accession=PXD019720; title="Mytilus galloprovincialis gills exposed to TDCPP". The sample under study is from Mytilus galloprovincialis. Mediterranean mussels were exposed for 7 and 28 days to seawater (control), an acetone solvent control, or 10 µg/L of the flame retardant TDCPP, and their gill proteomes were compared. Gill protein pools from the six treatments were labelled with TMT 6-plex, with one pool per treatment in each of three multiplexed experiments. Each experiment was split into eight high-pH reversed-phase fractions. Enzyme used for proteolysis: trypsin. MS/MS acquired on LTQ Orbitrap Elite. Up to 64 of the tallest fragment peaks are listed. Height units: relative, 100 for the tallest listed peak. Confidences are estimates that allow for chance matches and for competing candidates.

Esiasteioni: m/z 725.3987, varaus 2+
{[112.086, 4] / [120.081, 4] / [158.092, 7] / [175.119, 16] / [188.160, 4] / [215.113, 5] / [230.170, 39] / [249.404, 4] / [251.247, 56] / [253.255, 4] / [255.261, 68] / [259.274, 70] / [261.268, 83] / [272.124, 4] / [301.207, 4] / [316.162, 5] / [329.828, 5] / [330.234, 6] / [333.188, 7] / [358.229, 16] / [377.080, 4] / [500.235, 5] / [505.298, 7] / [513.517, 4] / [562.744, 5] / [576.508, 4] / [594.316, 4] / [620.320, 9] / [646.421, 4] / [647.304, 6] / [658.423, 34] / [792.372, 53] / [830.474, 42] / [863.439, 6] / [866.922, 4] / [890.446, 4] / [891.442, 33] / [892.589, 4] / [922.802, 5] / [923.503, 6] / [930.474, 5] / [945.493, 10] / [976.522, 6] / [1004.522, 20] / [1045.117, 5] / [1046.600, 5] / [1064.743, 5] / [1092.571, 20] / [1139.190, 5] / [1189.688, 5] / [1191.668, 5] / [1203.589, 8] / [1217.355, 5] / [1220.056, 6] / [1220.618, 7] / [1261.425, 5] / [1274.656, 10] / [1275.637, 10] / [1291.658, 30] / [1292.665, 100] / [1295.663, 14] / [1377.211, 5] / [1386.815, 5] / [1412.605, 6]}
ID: [+229.1629]-QFDGDVLLTGR [65%]; else [+229.1629]-QFDGDVILTGR [35%]
Annotated peaks under the best match:
{[112.086, 4] "imm R-NH3" / [120.081, 4] "imm F" / [158.092, 7] "y1-NH3" / [175.119, 16] "y1" / [188.160, 4] "none" / [215.113, 5] "y2-NH3" / [230.170, 39] "tag ion" / [249.404, 4] "none" / [251.247, 56] "none" / [253.255, 4] "none" / [255.261, 68] "none" / [259.274, 70] "none" / [261.268, 83] "none" / [272.124, 4] "GDV internal" / [301.207, 4] "none" / [316.162, 5] "y3-NH3" / [329.828, 5] "none" / [330.234, 6] "a1" / [333.188, 7] "y3" / [358.229, 16] "b1" / [377.080, 4] "none" / [500.235, 5] "none" / [505.298, 7] "b2" / [513.517, 4] "none" / [562.744, 5] "none" / [576.508, 4] "none" / [594.316, 4] "none" / [620.320, 9] "b3" / [646.421, 4] "none" / [647.304, 6] "none" / [658.423, 34] "y6" / [792.372, 53] "b5" / [830.474, 42] "y8" / [863.439, 6] "none" / [866.922, 4] "none" / [890.446, 4] "none" / [891.442, 33] "b6" / [892.589, 4] "none" / [922.802, 5] "none" / [923.503, 6] "none" / [930.474, 5] "none" / [945.493, 10] "y9" / [976.522, 6] "none" / [1004.522, 20] "b7" / [1045.117, 5] "none" / [1046.600, 5] "none" / [1064.743, 5] "none" / [1092.571, 20] "y10" / [1139.190, 5] "none" / [1189.688, 5] "none" / [1191.668, 5] "none" / [1203.589, 8] "none" / [1217.355, 5] "none" / [1220.056, 6] "none" / [1220.618, 7] "none" / [1261.425, 5] "none" / [1274.656, 10] "none" / [1275.637, 10] "none" / [1291.658, 30] "none" / [1292.665, 100] "none" / [1295.663, 14] "none" / [1377.211, 5] "none" / [1386.815, 5] "none" / [1412.605, 6] "none"}